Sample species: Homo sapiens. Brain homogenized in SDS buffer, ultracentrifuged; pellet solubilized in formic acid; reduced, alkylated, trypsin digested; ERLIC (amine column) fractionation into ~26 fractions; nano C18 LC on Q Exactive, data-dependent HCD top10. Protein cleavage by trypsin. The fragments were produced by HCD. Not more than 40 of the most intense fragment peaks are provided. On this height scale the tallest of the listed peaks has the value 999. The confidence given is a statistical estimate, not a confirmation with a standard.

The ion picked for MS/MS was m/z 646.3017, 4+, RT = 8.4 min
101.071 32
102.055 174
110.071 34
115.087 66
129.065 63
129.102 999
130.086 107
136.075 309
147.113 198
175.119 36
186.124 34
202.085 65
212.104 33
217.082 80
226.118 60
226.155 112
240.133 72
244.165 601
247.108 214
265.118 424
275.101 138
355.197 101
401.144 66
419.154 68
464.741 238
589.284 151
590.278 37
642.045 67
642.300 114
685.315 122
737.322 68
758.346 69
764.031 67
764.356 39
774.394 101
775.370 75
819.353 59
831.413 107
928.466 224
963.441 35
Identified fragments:
* 147.11 = y(1)
* 244.17 = y(2)
* 589.28 = y(5)
* 774.39 = y(7)
* 831.41 = y(8)
* 928.47 = y(9)
* 464.74 = y(9)^2+
* 737.32 = y(14)^2+
* 764.03 = y(22)^3+
* 129.10 = y(1)-18
* 130.09 = y(1)-17
* 226.16 = y(2)-18
* 355.20 = y(3)-18
* 275.10 = b(2)-18
* 419.15 = b(4)-18
* 775.37 = b(7)-18
* 963.44 = b(9)-18
* 819.35 = b(15)-17^2+
* 102.06 = a(1)
* 265.12 = a(2)
* 642.05 = prec-17^4+
* 186.12 = internal-GK
* 212.10 = internal-NP
* 217.08 = internal-TD
* 136.08 = Y immonium
* 642.30 = prec-17^4+ iso1
Matches: {"EYGSLKDSTKDDNSNPGGKTDEPK": "90%"}
Theoretical neutral mass: 2581.1780 Da; Precursor mass error: -0.1 ppm; Explained intensity: 83%; Backbone bonds with an ion: 8 of 23; Protein match: Secretogranin-3 (SCG3, Q8WXD2); Position in protein: 379-402; Order taken from the database: E1-Y2, G3-K10, D11-N15, G18-K19, T20-E22